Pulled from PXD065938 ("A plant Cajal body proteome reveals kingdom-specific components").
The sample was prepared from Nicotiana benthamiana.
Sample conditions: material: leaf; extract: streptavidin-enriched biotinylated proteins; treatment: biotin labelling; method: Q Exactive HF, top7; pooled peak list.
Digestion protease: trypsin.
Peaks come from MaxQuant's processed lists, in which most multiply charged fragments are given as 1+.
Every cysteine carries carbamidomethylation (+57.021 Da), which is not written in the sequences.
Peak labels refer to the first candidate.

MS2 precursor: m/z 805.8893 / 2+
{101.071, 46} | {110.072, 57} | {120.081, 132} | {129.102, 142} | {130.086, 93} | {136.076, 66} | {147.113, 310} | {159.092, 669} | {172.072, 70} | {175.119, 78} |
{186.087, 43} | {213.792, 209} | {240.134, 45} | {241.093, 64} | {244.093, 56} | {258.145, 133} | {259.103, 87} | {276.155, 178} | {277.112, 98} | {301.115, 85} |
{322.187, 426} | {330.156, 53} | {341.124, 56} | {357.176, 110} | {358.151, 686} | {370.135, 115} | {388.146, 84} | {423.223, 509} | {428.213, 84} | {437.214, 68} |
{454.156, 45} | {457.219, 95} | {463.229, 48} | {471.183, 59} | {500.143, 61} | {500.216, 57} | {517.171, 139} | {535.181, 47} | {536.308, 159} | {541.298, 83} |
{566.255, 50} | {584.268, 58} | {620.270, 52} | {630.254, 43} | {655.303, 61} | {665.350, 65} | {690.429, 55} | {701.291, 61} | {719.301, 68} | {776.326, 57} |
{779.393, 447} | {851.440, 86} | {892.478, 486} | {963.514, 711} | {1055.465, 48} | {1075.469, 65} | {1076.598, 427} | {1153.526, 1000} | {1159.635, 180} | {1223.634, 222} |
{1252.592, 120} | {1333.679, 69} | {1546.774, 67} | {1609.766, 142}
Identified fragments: y1 147.113, y2 276.155, y3 423.223, y4 536.308, y5 665.350, y6 779.393, y7 892.478, y8 963.514, y9 1076.598, y10 1223.634, b4 388.146, b5 535.181, b7 719.301, b10 1075.469, y1-H2O 129.102, y1-NH3 130.086, y2-H2O 258.145, y10-CH4SO 1159.635, y11-H2O 1333.679, b4-H2O 370.135, b5-CH4SO 471.183, b5-H2O 517.171, b6-CH4SO 584.268, b6-H2O 630.254, b7-CH4SO 655.303, b7-H2O 701.291, internal GQ 186.087, internal NE 244.093, internal N(+0.98)GQ 301.115, internal INE 357.176, internal AINE 428.213, immonium Q 101.071, immonium F 120.081
Best candidate: SN(+0.98)GQM(+15.99)LAINEIFEK
Assignment confidence: 0.50
Alternative assignments: SNGQ(+0.98)M(+15.99)LAINEIFEK - 0.50
Positional isomers that this scan does not fully resolve.
Neutral mass: 1609.764 Da